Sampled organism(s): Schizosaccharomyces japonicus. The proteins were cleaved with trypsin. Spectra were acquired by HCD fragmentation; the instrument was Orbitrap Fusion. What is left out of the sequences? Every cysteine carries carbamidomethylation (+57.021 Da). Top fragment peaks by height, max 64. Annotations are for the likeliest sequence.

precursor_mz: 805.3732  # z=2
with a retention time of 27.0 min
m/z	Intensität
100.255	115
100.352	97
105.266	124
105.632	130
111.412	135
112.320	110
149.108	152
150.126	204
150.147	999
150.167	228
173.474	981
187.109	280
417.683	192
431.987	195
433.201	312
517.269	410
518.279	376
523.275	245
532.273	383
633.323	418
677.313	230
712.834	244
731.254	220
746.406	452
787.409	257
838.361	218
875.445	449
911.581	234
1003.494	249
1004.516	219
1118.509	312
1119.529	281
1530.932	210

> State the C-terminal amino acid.
The residue is arginine (R).

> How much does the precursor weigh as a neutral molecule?
It comes to 1608.732 Da, via (m/z − 1.00728) × 2.

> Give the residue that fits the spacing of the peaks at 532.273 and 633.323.
Between the peaks lies a gap of 101.050, matching threonine (T), for which the residue mass is 101.048.

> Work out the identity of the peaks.
y3+ +EER (433.201) | y4+ +V (532.273) | y5+ +T (633.323) | y6+ +L (746.406) | y7+ +E (875.445) | y8+ +Q (1003.494) | b2+ +SV (187.109)

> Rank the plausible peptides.
SVASM(ox)DQELTVEER [secure, 99%]

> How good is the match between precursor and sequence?
m/z calculated: 805.3723. Resulting error: +1.1 ppm.

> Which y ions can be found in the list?
y3, y4, y5, y6, y7 and y8.

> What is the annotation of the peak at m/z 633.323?
The peak at m/z 633.323 belongs to y5+, i.e. the last 5 residues (TVEER), charge 1+.